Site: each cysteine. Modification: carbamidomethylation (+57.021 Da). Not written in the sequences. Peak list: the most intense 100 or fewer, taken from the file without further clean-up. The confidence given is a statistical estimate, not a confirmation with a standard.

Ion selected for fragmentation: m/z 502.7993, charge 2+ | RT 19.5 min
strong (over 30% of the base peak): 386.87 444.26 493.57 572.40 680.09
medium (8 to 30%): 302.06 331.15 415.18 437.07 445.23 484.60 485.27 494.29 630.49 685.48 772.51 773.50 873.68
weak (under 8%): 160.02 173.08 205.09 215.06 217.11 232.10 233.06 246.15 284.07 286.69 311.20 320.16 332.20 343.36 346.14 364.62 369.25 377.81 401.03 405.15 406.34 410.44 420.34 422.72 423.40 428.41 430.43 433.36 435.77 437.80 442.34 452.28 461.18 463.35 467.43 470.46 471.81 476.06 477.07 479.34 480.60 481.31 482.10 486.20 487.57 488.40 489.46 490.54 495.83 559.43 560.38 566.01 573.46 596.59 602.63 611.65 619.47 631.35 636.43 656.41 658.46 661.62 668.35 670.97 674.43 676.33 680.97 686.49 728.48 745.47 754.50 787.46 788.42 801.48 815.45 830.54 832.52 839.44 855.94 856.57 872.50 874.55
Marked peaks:
y2: 232.10
y3: 331.15
y4: 444.26
y5: 572.40
y6: 685.48
y7: 772.51
y7²⁺: 386.87
y8: 873.68
b2: 233.06
b3: 320.16
b4: 433.36
b6: 674.43
b7: 773.50
y8-NH3: 856.57
b3-H2O: 302.06
b4-H2O: 415.18
b6-H2O: 656.41
a2: 205.09
p-H2O²⁺: 493.57
y4 isotope: 445.23
y5 isotope: 573.46
y6 isotope: 686.49
Likeliest peptide: MTSLKIVGR
Est. probability: 99%
Lower-ranked matches: n/a
Formula: C43H81N13O12S | Theoretical neutral mass: 1003.5848 Da | Cleavages seen: 7 of 8 | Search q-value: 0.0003 | Source protein: D-3-phosphoglycerate dehydrogenase (serA, P35136) | Residues: 60-68

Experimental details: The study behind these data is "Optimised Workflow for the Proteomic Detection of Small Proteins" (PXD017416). This one is from Bacillus subtilis subsp. subtilis str. 168. Recorded for this sample: strain: 168 trp+; material: cells (intracellular proteins); extract: Arg-C digest; method: LTQ Orbitrap Elite, CID. Fragmentation by CID. Low-resolution MS/MS; allow 0.5 m/z on fragment masses.